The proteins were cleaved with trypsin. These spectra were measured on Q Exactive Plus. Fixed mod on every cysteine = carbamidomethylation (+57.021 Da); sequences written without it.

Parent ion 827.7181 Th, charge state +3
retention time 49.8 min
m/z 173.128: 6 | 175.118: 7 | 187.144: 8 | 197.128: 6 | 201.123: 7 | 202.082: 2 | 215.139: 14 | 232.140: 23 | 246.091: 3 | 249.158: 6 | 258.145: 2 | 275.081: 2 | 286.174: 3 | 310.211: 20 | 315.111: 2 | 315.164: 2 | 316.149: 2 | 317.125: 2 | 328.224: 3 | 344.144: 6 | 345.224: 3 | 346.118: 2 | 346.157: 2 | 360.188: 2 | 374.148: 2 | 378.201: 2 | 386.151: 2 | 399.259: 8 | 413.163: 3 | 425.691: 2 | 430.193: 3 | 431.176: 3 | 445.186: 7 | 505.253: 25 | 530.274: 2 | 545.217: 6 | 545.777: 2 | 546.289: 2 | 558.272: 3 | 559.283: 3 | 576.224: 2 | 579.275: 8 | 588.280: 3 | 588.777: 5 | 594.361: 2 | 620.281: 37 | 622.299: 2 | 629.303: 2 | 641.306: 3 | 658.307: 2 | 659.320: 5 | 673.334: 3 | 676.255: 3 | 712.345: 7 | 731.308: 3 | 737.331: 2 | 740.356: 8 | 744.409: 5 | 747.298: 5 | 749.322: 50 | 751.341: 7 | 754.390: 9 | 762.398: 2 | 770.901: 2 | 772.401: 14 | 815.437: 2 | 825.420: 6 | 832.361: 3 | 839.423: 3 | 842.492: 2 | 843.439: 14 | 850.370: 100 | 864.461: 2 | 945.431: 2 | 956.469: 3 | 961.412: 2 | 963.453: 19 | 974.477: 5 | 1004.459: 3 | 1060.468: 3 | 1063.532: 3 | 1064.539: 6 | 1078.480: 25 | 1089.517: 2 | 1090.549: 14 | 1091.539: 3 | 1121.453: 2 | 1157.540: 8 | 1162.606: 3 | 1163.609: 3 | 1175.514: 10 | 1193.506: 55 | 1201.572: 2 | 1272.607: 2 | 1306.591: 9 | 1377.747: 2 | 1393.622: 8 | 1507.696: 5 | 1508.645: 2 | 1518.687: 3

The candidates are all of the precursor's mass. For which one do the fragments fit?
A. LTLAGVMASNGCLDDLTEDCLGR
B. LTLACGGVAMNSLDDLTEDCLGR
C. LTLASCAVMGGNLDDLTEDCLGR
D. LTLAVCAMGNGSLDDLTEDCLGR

B = LTLACGGVAMNSLDDLTEDCLGR.

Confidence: secure
Peak annotations:
173.128	internal SL-28
175.118	y1
187.144	a2
197.128	b2-18
201.123	internal SL
202.082	internal NS
215.139	b2
232.140	y2
246.091	internal MN
275.081	internal CGG
286.174	internal TLA
310.211	b3-18
315.164	internal NSL
316.149	internal SLD
317.125	internal AMN
328.224	b3
344.144	internal LDD
345.224	y3
346.118	internal ACGG
374.148	internal CGGV
399.259	b4
425.691	y7(2+)
430.193	internal NSLD
431.176	internal SLDD
505.253	y4
620.281	y5
673.334	b7
731.308	y6-18
744.409	a8
749.322	y6
754.390	b8-18
772.401	b8
815.437	a9
825.420	b9-18
832.361	y7-18
843.439	b9
850.370	y7
956.469	b10-18
963.453	y8
974.477	b10
1060.468	y9-18
1078.480	y9
1157.540	b12-18
1193.506	y10
1306.591	y11
1393.622	y12
1518.687	b15